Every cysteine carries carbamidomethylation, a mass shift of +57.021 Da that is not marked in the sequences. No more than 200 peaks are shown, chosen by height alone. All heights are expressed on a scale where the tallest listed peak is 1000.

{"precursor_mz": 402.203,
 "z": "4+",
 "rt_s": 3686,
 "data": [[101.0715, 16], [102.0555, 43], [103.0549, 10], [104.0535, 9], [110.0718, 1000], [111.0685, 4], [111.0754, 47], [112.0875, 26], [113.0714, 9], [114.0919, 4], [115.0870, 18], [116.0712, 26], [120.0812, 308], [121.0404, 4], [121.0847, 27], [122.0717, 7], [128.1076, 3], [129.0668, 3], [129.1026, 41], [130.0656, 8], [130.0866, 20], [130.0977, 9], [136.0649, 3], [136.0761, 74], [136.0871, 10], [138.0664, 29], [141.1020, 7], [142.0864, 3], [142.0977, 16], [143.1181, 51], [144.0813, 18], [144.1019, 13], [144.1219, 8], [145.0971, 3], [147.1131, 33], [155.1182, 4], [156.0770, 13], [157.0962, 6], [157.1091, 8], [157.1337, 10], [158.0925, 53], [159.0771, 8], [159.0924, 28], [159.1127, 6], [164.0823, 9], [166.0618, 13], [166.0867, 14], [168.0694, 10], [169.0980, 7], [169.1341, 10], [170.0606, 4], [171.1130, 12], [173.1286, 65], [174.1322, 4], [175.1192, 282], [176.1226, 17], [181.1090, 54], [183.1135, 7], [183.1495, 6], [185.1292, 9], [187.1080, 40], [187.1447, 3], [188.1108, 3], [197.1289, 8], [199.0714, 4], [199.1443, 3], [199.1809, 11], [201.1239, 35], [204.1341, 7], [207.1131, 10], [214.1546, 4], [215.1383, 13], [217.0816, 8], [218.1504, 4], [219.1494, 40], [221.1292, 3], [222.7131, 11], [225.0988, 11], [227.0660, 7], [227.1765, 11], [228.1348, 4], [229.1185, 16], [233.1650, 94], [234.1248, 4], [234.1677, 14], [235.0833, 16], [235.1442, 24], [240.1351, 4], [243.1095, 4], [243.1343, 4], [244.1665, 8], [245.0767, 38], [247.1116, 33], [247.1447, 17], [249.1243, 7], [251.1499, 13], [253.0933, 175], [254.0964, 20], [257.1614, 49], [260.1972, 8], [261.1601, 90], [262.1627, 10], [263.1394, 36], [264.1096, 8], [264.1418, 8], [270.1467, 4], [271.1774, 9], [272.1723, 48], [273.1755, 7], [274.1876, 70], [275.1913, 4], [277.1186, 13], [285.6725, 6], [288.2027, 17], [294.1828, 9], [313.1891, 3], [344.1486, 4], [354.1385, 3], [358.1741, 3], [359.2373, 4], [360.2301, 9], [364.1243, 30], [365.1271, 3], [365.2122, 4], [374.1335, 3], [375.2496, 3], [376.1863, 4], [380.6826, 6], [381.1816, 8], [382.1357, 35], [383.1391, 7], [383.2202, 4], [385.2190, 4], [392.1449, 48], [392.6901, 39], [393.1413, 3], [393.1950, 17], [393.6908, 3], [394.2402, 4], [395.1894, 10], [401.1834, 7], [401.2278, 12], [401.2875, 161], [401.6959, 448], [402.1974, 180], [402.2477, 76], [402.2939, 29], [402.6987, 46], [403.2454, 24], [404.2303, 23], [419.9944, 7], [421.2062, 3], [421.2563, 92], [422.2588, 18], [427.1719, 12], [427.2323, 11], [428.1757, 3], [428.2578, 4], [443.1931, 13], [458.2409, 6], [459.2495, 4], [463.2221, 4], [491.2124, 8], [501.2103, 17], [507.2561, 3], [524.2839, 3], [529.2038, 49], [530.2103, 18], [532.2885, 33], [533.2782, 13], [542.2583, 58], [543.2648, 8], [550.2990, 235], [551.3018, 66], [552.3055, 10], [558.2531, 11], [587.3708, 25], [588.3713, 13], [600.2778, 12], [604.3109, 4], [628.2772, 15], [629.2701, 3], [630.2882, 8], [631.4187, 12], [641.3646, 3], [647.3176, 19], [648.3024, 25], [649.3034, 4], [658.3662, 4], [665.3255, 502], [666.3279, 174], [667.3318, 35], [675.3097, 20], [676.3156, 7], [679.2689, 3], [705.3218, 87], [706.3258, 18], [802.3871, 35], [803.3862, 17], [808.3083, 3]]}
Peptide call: LFVEDSIHDEFVR (high, 99%)
Modified residues: none
Formula: C73H108N18O23
Protein: Cytosolic 10-formyltetrahydrofolate dehydrogenase (ALDH1L1, O75891)
Residues: 713-725
Species: Homo sapiens
Neutral mass: 1604.783 Da
Matched peaks: 110.0718: imm H | 665.3255: y5 | 120.0812: imm F | 175.1192: y1 | 550.2990: y4 | 253.0933: int. HD | 666.3279: y5 M+1 | 233.1650: a2 | 421.2563: y3 | 261.1601: b2 | 274.1876: y2 | 551.3018: y4 M+1 | 173.1286: int. SI-CO | 158.0925: y1-NH3 | 529.2038: int. HDEF | 257.1614: y2-NH3 | 392.1449: int. DEF | 111.0754: imm H M+1 | 102.0555: imm E | 219.1494: int. FV-CO | 392.6901: y6-H2O^2+ | 245.0767: int. ED | 382.1357: int. HDE | 201.1239: int. SI | 802.3871: y6 | 667.3318: y5 M+2 | 532.2885: y4-H2O | 364.1243: int. HDE-H2O | 121.0847: imm F M+1 | 112.0875: imm R-NH3 | 648.3024: y5-NH3 | 403.2454: y3-H2O | 404.2303: y3-NH3 | 254.0964: int. HD M+1 | 647.3176: y5-H2O | 530.2103: int. HDEF M+1 | 422.2588: y3 M+1 | 247.1447: int. FV | 393.1950: y6-H2O^2+ M+1 | 803.3862: y6 M+1 | 176.1226: y1 M+1 | 229.1185: int. VE | 234.1677: a2 M+1 | 251.1499: int. IH | 533.2782: y4-NH3 | 277.1186: int. EF | 225.0988: int. HD-CO | 262.1627: b2 M+1 | 552.3055: y4 M+2 | 360.2301: b3 | 157.1091: y1-H2O | 217.0816: int. ED-CO | 491.2124: int. FVED | 183.1135: int. SI-H2O | 383.1391: int. HDE M+1 | 249.1243: int. EF-CO | 227.0660: int. ED-H2O | 458.2409: y7^2+ | 275.1913: y2 M+1 | 649.3034: y5-NH3 M+1 | 174.1322: int. SI-CO M+1 | 376.1863: int. FVE | 344.1486: int. VED | 365.1271: int. HDE-H2O M+1 | 358.1741: int. FVE-H2O | 374.1335: int. DEF-H2O

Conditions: Sample species: Homo sapiens. Sample conditions: material: liver tissue; method: LC-MS/MS, Q Exactive HF. Proteolytic enzyme: trypsin. Acquired with HCD fragmentation.